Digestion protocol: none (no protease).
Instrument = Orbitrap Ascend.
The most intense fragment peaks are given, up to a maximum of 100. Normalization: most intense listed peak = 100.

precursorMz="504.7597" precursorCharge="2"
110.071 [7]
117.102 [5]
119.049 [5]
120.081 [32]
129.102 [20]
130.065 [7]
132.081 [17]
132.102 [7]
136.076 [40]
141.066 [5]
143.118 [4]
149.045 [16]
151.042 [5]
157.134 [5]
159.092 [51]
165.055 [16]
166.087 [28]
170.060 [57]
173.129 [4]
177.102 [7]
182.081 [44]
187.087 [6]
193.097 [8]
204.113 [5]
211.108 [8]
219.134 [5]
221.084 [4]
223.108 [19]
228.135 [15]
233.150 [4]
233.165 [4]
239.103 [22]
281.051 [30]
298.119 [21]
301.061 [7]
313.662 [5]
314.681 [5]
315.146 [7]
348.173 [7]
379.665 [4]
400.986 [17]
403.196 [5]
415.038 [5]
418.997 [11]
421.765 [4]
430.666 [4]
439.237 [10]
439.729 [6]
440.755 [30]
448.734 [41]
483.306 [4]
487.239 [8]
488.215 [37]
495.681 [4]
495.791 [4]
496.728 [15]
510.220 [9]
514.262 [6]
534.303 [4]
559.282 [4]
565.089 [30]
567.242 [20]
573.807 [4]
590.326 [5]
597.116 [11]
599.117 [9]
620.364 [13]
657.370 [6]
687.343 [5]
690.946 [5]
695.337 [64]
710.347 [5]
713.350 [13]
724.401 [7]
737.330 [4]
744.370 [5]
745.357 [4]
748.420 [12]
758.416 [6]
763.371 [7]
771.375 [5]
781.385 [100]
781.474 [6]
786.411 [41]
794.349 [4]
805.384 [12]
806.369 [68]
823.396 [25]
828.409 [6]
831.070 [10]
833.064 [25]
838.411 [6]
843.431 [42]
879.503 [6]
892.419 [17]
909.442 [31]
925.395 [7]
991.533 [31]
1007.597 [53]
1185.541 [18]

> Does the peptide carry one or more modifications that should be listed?
No, nothing to report.

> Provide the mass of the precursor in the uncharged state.
The expression (m/z − 1.00728) × 2 evaluates to 1007.505 Da.

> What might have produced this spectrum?
1. VQARTTEGF [high, 99%]

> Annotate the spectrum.
120.08 = immonium F, 166.09 = y1+, 211.11 = b2-NH3+, 219.13 = b4-H2O++, 223.11 = y2+, 228.14 = b2+, 657.37 = b6+, 710.35 = y6+, 758.42 = a7+, 763.37 = y7-H2O+, 781.39 = y7+, 786.41 = b7+, 843.43 = b8+, 892.42 = y8-NH3+, 909.44 = y8+